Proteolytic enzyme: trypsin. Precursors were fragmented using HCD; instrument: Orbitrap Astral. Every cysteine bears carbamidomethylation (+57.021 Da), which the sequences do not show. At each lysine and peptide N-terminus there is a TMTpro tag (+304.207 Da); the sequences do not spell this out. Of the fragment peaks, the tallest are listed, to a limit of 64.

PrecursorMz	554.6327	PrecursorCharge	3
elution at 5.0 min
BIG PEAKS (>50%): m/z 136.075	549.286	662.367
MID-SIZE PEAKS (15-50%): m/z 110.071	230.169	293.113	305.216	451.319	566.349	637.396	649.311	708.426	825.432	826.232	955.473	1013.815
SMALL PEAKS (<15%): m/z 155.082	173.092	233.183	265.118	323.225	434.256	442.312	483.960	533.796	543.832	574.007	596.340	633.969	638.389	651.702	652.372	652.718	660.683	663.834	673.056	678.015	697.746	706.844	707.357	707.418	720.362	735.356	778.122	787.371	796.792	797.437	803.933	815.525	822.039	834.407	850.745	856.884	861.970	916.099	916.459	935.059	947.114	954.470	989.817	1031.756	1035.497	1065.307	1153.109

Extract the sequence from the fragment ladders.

The precursor, m/z 554.6327 with charge state 3+, has neutral mass 1660.876 Da.

y series, read from the C-terminus, beginning at water plus a proton (19.018):
y1 451.319: +432.301 = K(+304.21)
y2 566.349: +115.030 = D
y3 637.396: +71.047 = A
y4 708.426: +71.030 = A
From the last y ion to the whole peptide (MH+): 953.46 = a gap (residues unknown)

b series (read from the N-terminus; start 1.007, a proton):
b1 434.256: +433.249 = E with the terminal +304.21
b2 549.286: +115.030 = D
b3 662.367: +113.081 = L/I
b4 825.432: +163.065 = Y
b5 954.470: +129.038 = E

The matching sequence is EDLYEAADK, which has a calculated mass of 1660.881 Da. The steps do not tell L from I, so the letters chosen there are not shown by the ladders.

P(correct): 99%
Assigned peaks: y1 (451.32), y2 (566.35), y3 (637.40), y4 (708.43), b1 (434.26), b2 (549.29), b3 (662.37), b4 (825.43), b5 (954.47), a4 (797.44), int(YE-CO) (265.12), int(YE) (293.11), imm(Y) (136.08), whole tag (305.22)